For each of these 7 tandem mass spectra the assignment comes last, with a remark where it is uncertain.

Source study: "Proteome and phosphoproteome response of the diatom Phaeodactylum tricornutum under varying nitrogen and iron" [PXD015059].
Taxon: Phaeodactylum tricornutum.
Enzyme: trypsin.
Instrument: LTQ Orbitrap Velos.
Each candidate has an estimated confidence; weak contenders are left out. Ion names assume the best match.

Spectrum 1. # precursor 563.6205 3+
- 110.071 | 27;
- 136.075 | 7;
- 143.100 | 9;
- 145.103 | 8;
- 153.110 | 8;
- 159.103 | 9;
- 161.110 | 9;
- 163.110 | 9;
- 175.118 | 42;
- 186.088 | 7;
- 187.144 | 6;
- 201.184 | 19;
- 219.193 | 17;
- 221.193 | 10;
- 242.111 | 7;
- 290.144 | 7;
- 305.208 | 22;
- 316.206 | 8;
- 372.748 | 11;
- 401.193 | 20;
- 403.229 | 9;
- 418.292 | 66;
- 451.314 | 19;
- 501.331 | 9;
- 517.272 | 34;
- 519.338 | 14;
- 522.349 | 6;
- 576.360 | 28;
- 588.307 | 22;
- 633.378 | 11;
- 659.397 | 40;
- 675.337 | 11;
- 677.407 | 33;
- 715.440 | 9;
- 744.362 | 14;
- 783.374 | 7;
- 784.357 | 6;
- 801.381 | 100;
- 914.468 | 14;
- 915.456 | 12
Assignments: {"y1 +R": 175.12, "y2 +D": 290.14, "y3 +L": 403.23, "y4 +N": 517.27, "y5 +A": 588.31, "y6 +S": 675.34, "b1 +[iTRAQ8plex]-L": 418.29, "b2 +T": 519.34, "b3 +G": 576.36, "b4 +T": 677.41, "y7-H3PO4": 744.36, "y8-H3PO4": 801.38, "y8-H3PO4²⁺": 401.19, "y9-H3PO4": 914.47, "b2-H2O": 501.33, "b4-H2O": 659.40, "internal-AN": 186.09, "whole tag": 305.21}
Best hit: [iTRAQ8plex]-LTGTLGS[Phospho]SANLDR
Match probability: 95%

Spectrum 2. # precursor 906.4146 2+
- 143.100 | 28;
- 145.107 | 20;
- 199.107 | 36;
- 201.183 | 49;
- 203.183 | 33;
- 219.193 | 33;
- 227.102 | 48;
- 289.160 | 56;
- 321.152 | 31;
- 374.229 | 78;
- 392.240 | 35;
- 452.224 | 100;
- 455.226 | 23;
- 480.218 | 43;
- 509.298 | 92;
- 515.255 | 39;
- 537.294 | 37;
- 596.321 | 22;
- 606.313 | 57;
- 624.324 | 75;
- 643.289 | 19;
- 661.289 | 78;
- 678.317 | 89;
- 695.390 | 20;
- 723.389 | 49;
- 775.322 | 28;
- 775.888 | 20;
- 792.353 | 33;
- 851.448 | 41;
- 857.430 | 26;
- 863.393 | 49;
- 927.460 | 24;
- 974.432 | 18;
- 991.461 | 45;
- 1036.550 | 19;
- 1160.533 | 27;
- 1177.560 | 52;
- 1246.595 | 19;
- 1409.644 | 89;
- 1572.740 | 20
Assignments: {"y4": 452.22, "y6 +PE": 678.32, "y7 +N": 792.35, "y8 +A": 863.39, "y9 +Q": 991.46, "y11 +SV": 1177.56, "y2-NH3": 321.15, "y6-NH3": 661.29, "y7-NH3": 775.32, "y9-NH3": 974.43, "y11-NH3": 1160.53, "b2-H3PO4": 537.29, "b3-H3PO4": 624.32, "b4-H3PO4": 723.39, "b5-H3PO4": 851.45, "b7-H3PO4": 1036.55, "precursor-H3PO4²⁺": 857.43, "internal-PE-CO": 199.11, "internal-PE": 227.10}
Best hit: [iTRAQ8plex]-S[Phospho]YSVQANPEGGRY
Match probability: 90%
Other possibilities: [iTRAQ8plex]-SYS[Phospho]VQANPEGGRY [10%]
These differ only in where the modification sits.

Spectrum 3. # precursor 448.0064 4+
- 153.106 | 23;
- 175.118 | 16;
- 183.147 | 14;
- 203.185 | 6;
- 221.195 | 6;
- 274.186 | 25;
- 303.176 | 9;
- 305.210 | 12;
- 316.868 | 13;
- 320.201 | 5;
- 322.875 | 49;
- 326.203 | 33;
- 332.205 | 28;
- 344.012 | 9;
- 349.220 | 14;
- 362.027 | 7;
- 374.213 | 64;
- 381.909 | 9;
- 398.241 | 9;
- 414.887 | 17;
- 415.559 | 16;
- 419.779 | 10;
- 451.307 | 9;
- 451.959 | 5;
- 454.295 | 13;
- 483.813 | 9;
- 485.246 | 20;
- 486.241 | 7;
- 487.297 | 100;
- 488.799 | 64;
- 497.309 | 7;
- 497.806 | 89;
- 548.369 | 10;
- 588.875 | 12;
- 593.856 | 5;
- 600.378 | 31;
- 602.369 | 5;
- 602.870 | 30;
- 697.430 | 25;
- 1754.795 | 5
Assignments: {"y1 +R": 175.12, "y2 +Q": 303.18, "y3 +A": 374.21, "y4 +L": 487.30, "y5 +L": 600.38, "y6 +P": 697.43, "y6²⁺": 349.22, "b2²⁺ +[iTRAQ8plex]-TK[iTRAQ8plex]": 419.78, "b3-H3PO4²⁺": 454.30, "b4-H3PO4²⁺": 497.81, "b6-H3PO4²⁺": 602.87, "whole tag": 305.21}
Best hit: [iTRAQ8plex]-TK[iTRAQ8plex]S[Phospho]SPLLAQR
Match probability: 45%
Other possibilities: [iTRAQ8plex]-TK[iTRAQ8plex]SS[Phospho]PLLAQR [40%]
These differ only in where the modification sits.

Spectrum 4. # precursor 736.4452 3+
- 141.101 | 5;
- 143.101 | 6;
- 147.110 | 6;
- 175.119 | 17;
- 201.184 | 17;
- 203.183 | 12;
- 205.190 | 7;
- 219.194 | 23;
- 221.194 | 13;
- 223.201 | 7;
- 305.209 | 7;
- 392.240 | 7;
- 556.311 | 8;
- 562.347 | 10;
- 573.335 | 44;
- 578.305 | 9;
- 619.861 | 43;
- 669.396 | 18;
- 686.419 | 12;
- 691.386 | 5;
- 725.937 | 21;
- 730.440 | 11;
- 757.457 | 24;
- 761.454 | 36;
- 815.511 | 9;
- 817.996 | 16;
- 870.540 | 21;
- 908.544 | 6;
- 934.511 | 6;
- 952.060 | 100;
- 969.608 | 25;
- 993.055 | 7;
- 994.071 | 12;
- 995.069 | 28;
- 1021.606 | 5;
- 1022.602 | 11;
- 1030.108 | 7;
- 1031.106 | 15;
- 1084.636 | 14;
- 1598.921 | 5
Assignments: {"y1 +R": 175.12, "y5": 573.34, "y6 +I": 686.42, "y7 +A": 757.46, "y8 +L": 870.54, "y9 +V": 969.61, "y10 +D": 1084.64, "y12²⁺ +LK[iTRAQ8plex]": 815.51, "y14²⁺ +GE": 908.54, "b1 +[iTRAQ8plex]-S": 392.24, "b3 +GE": 578.31, "b4 +L": 691.39, "b5²⁺ +K[iTRAQ8plex]": 562.35, "b6²⁺ +D": 619.86, "b7²⁺ +V": 669.40, "b8²⁺ +L": 725.94, "b9²⁺ +A": 761.45, "b10²⁺ +I": 818.00, "y5-NH3": 556.31, "b13-NH3²⁺": 952.06, "precursor-H2O³⁺": 730.44, "whole tag": 305.21}
Best hit: [iTRAQ8plex]-SGELK[iTRAQ8plex]DVLAIPTSIR
Match probability: 99%

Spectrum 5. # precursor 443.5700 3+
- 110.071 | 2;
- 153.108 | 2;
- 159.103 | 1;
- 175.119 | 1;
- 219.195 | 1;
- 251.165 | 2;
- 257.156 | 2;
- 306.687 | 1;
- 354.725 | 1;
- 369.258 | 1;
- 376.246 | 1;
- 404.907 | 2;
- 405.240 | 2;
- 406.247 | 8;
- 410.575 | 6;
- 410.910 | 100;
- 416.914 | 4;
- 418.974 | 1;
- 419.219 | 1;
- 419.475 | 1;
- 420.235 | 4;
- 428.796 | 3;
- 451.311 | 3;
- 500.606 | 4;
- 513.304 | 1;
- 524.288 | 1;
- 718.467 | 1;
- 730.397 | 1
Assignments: {"y1 +R": 175.12, "y4²⁺ +VAR": 251.17, "b1 +[iTRAQ8plex]-D": 420.24, "y7-H3PO4²⁺": 406.25, "b4-H3PO4": 730.40, "precursor-H3PO4³⁺": 410.91}
Best hit: [iTRAQ8plex]-DLQS[Phospho]VARR
Match probability: 90%

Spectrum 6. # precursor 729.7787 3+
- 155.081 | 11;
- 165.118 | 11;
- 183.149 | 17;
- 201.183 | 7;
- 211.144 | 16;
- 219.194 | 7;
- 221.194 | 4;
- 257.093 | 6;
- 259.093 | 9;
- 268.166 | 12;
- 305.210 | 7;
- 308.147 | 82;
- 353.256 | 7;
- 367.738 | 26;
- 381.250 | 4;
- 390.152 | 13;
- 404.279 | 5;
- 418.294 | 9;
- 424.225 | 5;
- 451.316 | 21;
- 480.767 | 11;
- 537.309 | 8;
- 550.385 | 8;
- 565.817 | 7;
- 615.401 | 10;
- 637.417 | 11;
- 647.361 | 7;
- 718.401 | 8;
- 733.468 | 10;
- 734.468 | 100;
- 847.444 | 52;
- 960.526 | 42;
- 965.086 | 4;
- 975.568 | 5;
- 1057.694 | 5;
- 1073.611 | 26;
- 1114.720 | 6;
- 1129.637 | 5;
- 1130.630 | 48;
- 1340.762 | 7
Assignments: {"y1 +K[iTRAQ8plex]": 451.32, "y2 +V": 550.39, "y3 +S": 637.42, "y4 +P": 734.47, "y4²⁺": 367.74, "y7 +PLI": 1057.69, "y8 +G": 1114.72, "b1 +[iTRAQ8plex]-I": 418.29, "b3 +ND": 647.36, "b4 +A": 718.40, "b5 +E": 847.44, "b6 +I": 960.53, "b7 +L": 1073.61, "b8 +G": 1130.63, "b10 +PL": 1340.76, "internal-GP": 155.08, "internal-PL-CO": 183.15, "internal-PL": 211.14, "internal-LGP": 268.17, "internal-ILGP": 381.25, "whole tag": 305.21}
Best hit: [iTRAQ8plex]-INDAEILGPLIPSVK[iTRAQ8plex]
Match probability: 99%

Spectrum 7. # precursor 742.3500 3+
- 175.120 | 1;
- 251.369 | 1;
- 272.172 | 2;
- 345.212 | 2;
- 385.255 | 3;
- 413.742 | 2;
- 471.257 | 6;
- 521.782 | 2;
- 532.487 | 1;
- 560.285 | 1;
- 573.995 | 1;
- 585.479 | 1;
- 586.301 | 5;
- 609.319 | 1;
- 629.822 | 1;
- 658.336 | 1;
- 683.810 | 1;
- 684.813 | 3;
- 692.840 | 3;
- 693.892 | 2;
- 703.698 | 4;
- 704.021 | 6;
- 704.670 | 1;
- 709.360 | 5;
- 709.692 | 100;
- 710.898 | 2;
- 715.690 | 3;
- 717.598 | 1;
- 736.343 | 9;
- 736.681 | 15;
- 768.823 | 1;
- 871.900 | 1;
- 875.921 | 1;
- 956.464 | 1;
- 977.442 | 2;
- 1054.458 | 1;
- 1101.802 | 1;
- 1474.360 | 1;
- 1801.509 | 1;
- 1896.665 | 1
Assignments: {"y1 +R": 175.12, "y2 +P": 272.17, "y3 +L": 385.26, "y9": 1054.46, "y13²⁺": 768.82, "b3²⁺ +[iTRAQ8plex]-RVE": 345.21, "b4²⁺ +H": 413.74, "b5²⁺ +D": 471.26, "b6²⁺ +T": 521.78, "b7²⁺ +E": 586.30, "b8²⁺ +S": 629.82, "b9²⁺ +G": 658.34, "b14²⁺": 977.44, "y9-H3PO4": 956.46, "b10-H3PO4²⁺": 692.84, "b13-H3PO4²⁺": 871.90, "precursor-H3PO4³⁺": 709.69, "precursor-H2O³⁺": 736.34, "precursor-NH3³⁺": 736.68}
Best hit: [iTRAQ8plex]-RVEHDTESGS[Phospho]QTELPR
Match probability: 95%